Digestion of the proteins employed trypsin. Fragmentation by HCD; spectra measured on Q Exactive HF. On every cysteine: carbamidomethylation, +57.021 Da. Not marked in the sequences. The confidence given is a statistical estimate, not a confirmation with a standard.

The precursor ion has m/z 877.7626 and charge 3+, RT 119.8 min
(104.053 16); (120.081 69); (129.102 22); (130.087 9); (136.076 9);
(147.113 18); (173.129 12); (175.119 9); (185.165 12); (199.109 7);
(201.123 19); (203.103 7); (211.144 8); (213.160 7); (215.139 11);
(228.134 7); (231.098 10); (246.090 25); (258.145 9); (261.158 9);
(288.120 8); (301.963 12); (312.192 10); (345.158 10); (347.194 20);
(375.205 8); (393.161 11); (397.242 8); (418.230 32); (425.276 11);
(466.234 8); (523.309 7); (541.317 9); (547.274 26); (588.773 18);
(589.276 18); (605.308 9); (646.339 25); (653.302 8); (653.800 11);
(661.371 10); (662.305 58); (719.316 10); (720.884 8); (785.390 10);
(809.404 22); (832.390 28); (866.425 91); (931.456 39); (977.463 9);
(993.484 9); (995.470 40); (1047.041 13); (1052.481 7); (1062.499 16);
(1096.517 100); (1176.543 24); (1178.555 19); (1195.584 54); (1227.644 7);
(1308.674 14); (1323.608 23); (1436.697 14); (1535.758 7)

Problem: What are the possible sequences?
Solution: KEDMNTLVMNFLVTEGYVEAAEK, 99%

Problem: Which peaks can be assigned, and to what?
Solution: 147.11 y(1) | 347.19 y(3) | 418.23 y(4) | 547.27 y(5) | 646.34 y(6) | 809.40 y(7) | 866.43 y(8) | 995.47 y(9) | 1096.52 y(10) | 1195.58 y(11) | 1308.67 y(12) | 785.39 y(14)(2+) | 258.15 b(2) | 832.39 b(7) | 931.46 b(8) | 466.23 b(8)(2+) | 1062.50 b(9) | 1176.54 b(10) | 588.77 b(10)(2+) | 1323.61 b(11) | 662.31 b(11)(2+) | 1436.70 b(12) | 1535.76 b(13) | 993.48 b(17)(2+) | 1178.56 b(21)(2+) | 129.10 y(1)-H2O | 130.09 y(1)-NH3 | 977.46 y(9)-H2O | 653.30 b(11)-H2O(2+) | 653.80 b(11)-NH3(2+) | 173.13 internal VT-CO | 185.17 internal LV-CO | 201.12 internal VT | 203.10 internal TE-CO | 213.16 internal LV | 215.14 internal TL | 231.10 internal TE | 246.09 internal MN | 261.16 internal FL | 288.12 internal TEG | 345.16 internal VMN | 375.21 internal NFL | 393.16 internal MNF | 104.05 M immonium | 120.08 F immonium | 136.08 Y immonium | 589.28 b(10)(2+)+i